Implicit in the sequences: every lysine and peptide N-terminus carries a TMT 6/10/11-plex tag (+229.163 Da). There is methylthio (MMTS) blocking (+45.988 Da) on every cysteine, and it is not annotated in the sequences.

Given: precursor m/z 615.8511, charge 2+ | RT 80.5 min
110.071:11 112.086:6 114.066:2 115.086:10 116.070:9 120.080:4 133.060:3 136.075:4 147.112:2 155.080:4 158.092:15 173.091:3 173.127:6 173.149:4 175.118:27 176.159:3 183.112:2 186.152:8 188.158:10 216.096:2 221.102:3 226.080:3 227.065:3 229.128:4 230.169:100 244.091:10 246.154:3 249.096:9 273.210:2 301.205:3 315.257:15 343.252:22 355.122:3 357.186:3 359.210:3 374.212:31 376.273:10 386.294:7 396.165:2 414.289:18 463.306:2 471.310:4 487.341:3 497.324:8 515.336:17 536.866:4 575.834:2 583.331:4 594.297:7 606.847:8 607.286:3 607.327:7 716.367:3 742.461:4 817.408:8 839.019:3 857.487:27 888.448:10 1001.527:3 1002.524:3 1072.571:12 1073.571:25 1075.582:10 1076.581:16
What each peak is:
* 175.12 = y1
* 246.15 = y2
* 374.21 = y3
* 716.37 = y6
* 817.41 = y7
* 888.45 = y8
* 343.25 = b1
* 414.29 = b2
* 515.34 = b3
* 742.46 = b5
* 857.49 = b6
* 158.09 = y1-NH3
* 229.13 = y2-NH3
* 357.19 = y3-NH3
* 497.32 = b3-H2O
* 315.26 = a1
* 386.29 = a2
* 487.34 = a3
* 606.85 = parent-H2O(2+)
* 112.09 = R-NH3 immonium
* 230.17 = whole tag
Rank 1: LATVQDQAR
P(correct): 0.99
Mods: only the fixed ones | Matched intensity: 58% | Bonds covered: 7 of 8 | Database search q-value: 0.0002 | Order taken from the database: V4-Q5

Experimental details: The study covers Mus musculus and Rattus norvegicus. Protease for the digest: trypsin. Instrument = Q Exactive HF.